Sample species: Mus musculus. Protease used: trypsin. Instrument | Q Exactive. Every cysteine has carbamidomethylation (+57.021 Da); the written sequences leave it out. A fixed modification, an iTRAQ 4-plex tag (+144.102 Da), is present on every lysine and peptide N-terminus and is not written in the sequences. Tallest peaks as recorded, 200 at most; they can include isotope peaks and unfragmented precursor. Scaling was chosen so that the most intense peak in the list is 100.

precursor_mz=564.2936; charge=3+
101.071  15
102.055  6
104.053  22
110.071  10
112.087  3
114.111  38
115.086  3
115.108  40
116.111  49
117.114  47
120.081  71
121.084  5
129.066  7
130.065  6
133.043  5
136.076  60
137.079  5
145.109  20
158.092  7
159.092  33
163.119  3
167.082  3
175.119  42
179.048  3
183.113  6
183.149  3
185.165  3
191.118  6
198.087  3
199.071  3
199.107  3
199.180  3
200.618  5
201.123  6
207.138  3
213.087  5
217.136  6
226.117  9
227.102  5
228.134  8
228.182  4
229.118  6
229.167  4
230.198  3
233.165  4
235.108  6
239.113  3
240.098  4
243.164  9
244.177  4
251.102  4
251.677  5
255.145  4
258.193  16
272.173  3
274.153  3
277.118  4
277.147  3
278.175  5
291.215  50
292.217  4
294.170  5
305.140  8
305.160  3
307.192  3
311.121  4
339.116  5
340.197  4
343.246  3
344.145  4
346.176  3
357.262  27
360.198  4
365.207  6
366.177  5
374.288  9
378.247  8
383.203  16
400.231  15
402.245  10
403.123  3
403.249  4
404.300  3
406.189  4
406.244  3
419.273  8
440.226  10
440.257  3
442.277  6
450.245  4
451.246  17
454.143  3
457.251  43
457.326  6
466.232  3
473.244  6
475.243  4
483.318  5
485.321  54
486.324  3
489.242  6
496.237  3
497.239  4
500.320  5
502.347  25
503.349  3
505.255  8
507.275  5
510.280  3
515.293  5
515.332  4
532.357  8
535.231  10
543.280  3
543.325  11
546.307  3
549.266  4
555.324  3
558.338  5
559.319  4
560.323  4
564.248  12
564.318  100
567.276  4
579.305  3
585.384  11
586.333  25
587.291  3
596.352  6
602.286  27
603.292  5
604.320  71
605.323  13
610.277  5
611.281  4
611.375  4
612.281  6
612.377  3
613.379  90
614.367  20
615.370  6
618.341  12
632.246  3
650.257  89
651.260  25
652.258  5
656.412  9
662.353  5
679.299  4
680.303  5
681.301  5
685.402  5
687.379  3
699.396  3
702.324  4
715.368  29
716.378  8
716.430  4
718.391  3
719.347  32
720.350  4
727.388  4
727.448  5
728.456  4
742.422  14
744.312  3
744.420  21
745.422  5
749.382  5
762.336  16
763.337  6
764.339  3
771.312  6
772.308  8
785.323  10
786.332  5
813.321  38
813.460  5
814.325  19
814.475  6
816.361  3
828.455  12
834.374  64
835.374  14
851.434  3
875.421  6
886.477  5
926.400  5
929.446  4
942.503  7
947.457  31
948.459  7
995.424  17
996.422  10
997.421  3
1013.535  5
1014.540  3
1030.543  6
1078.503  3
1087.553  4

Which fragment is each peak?
y1 = 175.119 | y3 = 400.231 | y3(2+) = 200.618 | y4 = 457.251 | y5 = 604.320 | y6 = 719.347 | y7 = 834.374 | y8 = 947.457 | y9 = 1078.503 | b1 = 258.193 | b2 = 357.262 | b3 = 485.321 | b4 = 613.379 | b5 = 744.420 | b8 = 1087.553 | y1-NH3 = 158.092 | y3-NH3 = 383.203 | y4-NH3 = 440.226 | y5-NH3 = 587.291 | y6-NH3 = 702.324 | y7-H2O = 816.361 | y8-H2O = 929.446 | b4-NH3 = 596.352 | b5-NH3 = 727.388 | a1 = 230.198 | a3 = 457.326 | a4 = 585.384 | internal LD-CO = 201.123 | internal PQ = 226.117 | internal VQ = 228.134 | internal LD = 229.118 | internal LDD = 344.145 | imm. Q = 101.071 | imm. M = 104.053 | imm. R-NH3 = 112.087 | imm. F = 120.081 | cleaved tag = 145.109 | tag reporter = 114.111 | tag reporter = 115.108 | tag reporter = 116.111 | tag reporter = 117.114 | imm. F isotope = 121.084 | b3 isotope = 486.324 | y5 isotope = 605.323 | y6 isotope = 720.350 | b5 isotope = 745.422 | y7 isotope = 835.374 | y8 isotope = 948.459

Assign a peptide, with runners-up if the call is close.
LVQQMLDDFGPQR
Confidence: 99%

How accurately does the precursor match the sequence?
By calculation the m/z is 564.2950, which means an error of -2.4 ppm.

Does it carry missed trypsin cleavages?
No site was missed.

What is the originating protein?
Uroporphyrinogen decarboxylase (Urod, P70697), residues 320 to 332.

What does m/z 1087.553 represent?
m/z 1087.553 is identified as b8, representing the first 8 residues (LVQQMLDD), charge 1+.